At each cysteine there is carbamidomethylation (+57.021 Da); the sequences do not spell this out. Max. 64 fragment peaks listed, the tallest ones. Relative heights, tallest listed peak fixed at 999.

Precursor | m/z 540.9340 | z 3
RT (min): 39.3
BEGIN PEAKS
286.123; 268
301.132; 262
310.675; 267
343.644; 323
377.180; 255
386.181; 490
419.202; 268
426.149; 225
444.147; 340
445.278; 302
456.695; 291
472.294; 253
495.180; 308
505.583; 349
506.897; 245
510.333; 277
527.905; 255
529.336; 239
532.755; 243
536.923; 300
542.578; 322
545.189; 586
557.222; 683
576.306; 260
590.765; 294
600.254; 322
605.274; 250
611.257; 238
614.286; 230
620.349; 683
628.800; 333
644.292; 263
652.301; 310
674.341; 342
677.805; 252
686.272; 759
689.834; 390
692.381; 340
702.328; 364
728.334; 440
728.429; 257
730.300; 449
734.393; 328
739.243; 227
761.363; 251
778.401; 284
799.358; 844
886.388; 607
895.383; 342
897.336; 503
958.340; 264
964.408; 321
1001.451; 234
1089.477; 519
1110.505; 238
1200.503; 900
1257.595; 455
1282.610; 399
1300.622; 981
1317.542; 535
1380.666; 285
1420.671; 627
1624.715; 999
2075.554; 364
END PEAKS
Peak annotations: none made
Best candidate: not identified
Neutral mass: 1619.780 Da

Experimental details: Organism(s): Flavobacterium johnsoniae. Digestion was done with trypsin. The experiment used timsTOF Pro as its mass spectrometer.